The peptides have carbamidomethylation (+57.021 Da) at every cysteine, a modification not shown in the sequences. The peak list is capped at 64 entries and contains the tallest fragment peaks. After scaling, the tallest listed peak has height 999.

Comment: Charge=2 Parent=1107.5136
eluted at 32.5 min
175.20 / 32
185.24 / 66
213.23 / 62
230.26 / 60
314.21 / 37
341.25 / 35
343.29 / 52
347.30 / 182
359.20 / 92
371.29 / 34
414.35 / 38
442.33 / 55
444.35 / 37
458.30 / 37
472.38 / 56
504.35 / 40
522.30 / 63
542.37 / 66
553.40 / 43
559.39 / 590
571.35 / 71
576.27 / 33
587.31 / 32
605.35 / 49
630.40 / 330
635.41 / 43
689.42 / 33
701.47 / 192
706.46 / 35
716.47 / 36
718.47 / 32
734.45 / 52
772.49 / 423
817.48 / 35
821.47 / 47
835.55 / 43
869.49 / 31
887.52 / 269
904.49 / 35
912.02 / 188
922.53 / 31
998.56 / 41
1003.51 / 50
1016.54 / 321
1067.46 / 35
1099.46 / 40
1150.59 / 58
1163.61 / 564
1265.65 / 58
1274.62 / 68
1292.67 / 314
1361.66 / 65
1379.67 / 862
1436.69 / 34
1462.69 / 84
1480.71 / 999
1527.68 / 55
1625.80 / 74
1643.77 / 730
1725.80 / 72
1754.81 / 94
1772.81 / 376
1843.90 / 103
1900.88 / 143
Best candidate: LVTGAEYTSEFEDAAAPDATR, very high
Modifications: none | Calculated mass: 2213.0124 Da | Precursor error: +0.1 ppm | Matched intensity: 86% | Bond coverage: 17 of 20 | Observed mass: 2213.013 Da | Residues whose order the peaks leave open: L1-V2, P17-D18, A19-T20
Fragment assignments:
y1: 175.20
a2: 185.24
b2: 213.23
b3: 314.21
a4: 343.29
y3: 347.30
b4: 371.29
a5: 414.35
b5: 442.33
y4-H2O: 444.35
y5-NH3: 542.37
b6-H2O: 553.40
y5: 559.39
b6: 571.35
y6: 630.40
y7: 701.47
a7: 706.46
b7-H2O: 716.47
b7: 734.45
y8: 772.49
b8-H2O: 817.48
b8: 835.55
y9-H2O: 869.49
y9: 887.52
b9-H2O: 904.49
b9: 922.53
y10-H2O: 998.56
y10: 1016.54
y11: 1163.61
y12-H2O: 1274.62
y12: 1292.67
y13-H2O: 1361.66
y13: 1379.67
y14-H2O: 1462.69
y14: 1480.71
y15-H2O: 1625.80
y15: 1643.77
y16-H2O: 1754.81
y16: 1772.81
y17: 1843.90
y18: 1900.88

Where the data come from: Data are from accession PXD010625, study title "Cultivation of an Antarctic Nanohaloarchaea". The sample: run type: fraction series; organism: Candidatus Nanohaloarchaeum antarcticus with Halorubrum lacusprofundi (enrichment co-culture); material: cells (whole cell protein extract); extract: SDS-PAGE gel slice, in-gel trypsin digest; fraction: gel slice 52-95 kDa. Cleaved with trypsin. Instrument used: Orbitrap Fusion Lumos. MS2 resolution: low (0.5 m/z tolerance).